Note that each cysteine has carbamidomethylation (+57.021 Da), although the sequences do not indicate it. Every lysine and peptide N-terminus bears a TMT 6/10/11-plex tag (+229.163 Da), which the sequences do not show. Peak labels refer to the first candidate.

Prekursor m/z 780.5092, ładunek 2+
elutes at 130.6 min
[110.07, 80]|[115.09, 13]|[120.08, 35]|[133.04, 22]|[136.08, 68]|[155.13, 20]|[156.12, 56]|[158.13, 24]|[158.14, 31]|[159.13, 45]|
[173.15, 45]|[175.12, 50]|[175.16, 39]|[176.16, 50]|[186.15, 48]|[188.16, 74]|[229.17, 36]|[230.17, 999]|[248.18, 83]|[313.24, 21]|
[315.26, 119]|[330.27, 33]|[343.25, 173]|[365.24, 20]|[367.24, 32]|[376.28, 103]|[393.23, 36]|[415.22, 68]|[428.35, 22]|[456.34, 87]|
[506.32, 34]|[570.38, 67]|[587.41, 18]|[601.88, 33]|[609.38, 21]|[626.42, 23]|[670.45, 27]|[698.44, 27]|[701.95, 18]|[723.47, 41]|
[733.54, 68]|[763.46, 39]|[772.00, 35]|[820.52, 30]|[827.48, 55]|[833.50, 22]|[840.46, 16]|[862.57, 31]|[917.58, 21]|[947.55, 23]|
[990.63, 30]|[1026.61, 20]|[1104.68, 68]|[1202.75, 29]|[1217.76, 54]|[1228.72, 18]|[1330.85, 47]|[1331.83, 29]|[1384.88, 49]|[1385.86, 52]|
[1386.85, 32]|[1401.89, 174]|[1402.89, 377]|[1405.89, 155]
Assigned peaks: 230.17 is tag ion, 343.25 is b1, 315.26 is a1, 376.28 is y1, 456.34 is b2, 1104.68 is y5, 733.54 is y2, 570.38 is b3, 827.48 is b5, 1217.76 is y6, 772.00 is prec-17^2+, 862.57 is y3, 990.63 is y4, 698.44 is b4, 428.35 is a2, 609.38 is y6^2+
Peptide candidates:
#1 LLNQEKK	very strong
Mods: only the fixed ones
Calculated mass: 1559.0015 Da
Precursor error: +1.5 ppm
Explained intensity: 45%
Cleavages seen: 6 of 6
Species: Mus musculus
Neutral mass: 1559.004 Da

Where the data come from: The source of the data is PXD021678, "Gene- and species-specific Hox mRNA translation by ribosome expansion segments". Species: Mus musculus. Sample details: strain: C3H/10T1/2; material: cell lysate; extract: 4xS1m aptamer RNA pulldown, RNase A eluate. Proteolysis: trypsin. Spectra from LTQ Orbitrap Elite, fragmentation method HCD.